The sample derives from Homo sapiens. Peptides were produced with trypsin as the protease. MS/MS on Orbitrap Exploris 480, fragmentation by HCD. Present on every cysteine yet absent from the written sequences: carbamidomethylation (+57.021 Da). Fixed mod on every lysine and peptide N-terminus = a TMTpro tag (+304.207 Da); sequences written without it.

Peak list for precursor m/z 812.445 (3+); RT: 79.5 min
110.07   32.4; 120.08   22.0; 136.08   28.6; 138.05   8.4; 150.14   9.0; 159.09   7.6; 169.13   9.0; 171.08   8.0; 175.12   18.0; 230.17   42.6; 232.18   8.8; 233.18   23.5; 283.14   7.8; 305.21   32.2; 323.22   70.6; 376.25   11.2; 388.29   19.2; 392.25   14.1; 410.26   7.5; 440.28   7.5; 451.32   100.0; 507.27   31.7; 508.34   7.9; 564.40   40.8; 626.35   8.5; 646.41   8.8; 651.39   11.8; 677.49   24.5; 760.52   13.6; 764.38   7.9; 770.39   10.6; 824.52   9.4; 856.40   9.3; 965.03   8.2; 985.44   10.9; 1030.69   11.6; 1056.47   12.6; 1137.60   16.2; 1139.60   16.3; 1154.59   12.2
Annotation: 451.32 [y1 +K], 1030.69 [y3 +FK], 965.03 [y11++], 392.25 [b1 +S], 507.27 [b2 +N(deam)], 856.40 [b5 +GYE], 985.44 [b6 +E], 1056.47 [b7 +A], 120.08 [imm. F], 136.08 [imm. Y], 305.21 [tag ion]
Candidates:
- SN(deam)GYEEAYSVFKK, 99%
PTMs: deamidation on N2 | Calculated mass: 2434.3202 Da | Matched intensity: 37% | Backbone bonds with an ion: 7 of 12 | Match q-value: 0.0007 | Source protein: Platelet-activating factor acetylhydrolase IB subunit beta (PAFAH1B1, P43034) | Species: Homo sapiens | Observed mass: 2434.313 Da